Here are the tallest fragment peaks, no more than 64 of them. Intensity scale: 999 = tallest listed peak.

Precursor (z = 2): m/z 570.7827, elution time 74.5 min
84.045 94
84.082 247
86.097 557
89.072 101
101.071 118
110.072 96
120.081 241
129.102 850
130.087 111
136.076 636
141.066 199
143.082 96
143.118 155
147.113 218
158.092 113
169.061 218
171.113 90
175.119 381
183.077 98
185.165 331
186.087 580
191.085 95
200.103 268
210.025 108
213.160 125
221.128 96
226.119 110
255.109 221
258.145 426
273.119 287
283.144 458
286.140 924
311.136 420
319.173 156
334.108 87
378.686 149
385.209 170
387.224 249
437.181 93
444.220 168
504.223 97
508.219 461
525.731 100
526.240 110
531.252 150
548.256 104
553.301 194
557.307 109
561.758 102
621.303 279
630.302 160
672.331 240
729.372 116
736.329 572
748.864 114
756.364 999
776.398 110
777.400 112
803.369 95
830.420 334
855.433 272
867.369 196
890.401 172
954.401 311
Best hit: YFTVSHQMK, probability 0.98
Mods: none; Calculated mass: 1139.5434 Da; Precursor error: +6.6 ppm; Matched intensity: 27%; Cleavages seen: 4 of 8; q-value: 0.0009
Fragment matches: {"147.113": "y1", "630.302": "y5", "729.372": "y6", "830.420": "y7", "311.136": "b2", "129.102": "y1-H2O", "130.087": "y1-NH3", "526.240": "y4-NH3", "283.144": "a2", "84.045": "Imm-Q-NH3", "84.082": "Imm-K-NH3", "101.071": "Imm-Q", "110.072": "Imm-H", "120.081": "Imm-F", "136.076": "Imm-Y"}
Another precursor seems to contribute: ANSMDIAM[Oxidation]DR (2+, m/z 570.24): y1 175.119, b2 186.087, b3 273.119, y3 437.181, y4 508.219, y5 621.303, y6 736.329, y7 867.369, y8 954.401

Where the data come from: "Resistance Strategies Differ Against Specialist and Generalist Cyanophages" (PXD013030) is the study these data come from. Sample details: organism: Synechococcus; treatment: cyanophage infection. The peptides result from digestion with trypsin. The instrument was Q Exactive, and the fragmentation method was HCD.